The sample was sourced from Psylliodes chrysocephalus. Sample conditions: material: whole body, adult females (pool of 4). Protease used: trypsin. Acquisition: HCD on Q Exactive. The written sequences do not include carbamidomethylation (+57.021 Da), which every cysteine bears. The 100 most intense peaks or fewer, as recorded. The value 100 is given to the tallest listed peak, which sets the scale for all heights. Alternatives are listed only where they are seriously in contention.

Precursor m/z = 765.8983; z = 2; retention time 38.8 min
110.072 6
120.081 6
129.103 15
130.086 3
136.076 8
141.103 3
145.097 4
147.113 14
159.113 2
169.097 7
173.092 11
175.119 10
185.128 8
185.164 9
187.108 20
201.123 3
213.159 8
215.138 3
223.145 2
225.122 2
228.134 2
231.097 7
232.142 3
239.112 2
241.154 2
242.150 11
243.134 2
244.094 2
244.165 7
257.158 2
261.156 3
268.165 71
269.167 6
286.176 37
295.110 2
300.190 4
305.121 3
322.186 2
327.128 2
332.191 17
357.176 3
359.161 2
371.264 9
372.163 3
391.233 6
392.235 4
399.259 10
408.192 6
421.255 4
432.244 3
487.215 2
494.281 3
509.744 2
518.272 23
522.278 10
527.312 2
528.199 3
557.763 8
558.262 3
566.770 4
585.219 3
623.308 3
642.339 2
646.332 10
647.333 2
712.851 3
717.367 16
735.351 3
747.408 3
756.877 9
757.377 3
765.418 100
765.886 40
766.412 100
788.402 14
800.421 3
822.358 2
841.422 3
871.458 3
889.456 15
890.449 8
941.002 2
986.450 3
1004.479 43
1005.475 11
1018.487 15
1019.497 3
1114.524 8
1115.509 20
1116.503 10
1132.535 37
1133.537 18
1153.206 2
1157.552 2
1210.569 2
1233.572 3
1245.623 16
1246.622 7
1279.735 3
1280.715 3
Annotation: 129.103 -> y1-H2O, 130.086 -> y1-NH3, 145.097 -> int. TA-CO, 147.113 -> y1, 159.113 -> a2, 169.097 -> b2-H2O, 173.092 -> int. TA, 185.164 -> int. VI-CO, 187.108 -> b2, 213.159 -> int. VI, 242.150 -> int. IQ, 244.094 -> int. QD, 268.165 -> b3-H2O, 269.167 -> b3-H2O iso1, 286.176 -> b3, 300.190 -> int. SVI, 332.191 -> y3, 357.176 -> int. IQD, 371.264 -> a4, 399.259 -> b4, 518.272 -> y4, 527.312 -> b5, 557.763 -> y10-H2O++, 558.262 -> y10-H2O++ iso1, 566.770 -> y10++, 623.308 -> y11++, 642.339 -> b6, 646.332 -> y5, 647.333 -> y5 iso1, 717.367 -> y6, 788.402 -> y7, 889.456 -> y8, 1004.479 -> y9, 1005.475 -> y9 iso1, 1114.524 -> y10-H2O, 1115.509 -> y10-NH3, 1116.503 -> y10-NH3 iso1, 1132.535 -> y10, 1133.537 -> y10 iso1, 1245.623 -> y11, 1246.622 -> y11 iso1
Top hit: VSVIQDTAAQWGQK, 99%
Modified residues: none; Elemental formula: C67H107N19O22; Calculated mass: 1529.7838 Da; Precursor mass error: -1.1 ppm; Intensity explained: 54%; Backbone bonds with an ion: 11 of 13; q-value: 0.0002; Protein match: KASH domain-containing protein (PSYICH_LOCUS12718, A0A9P0D983); Position in protein: 477-490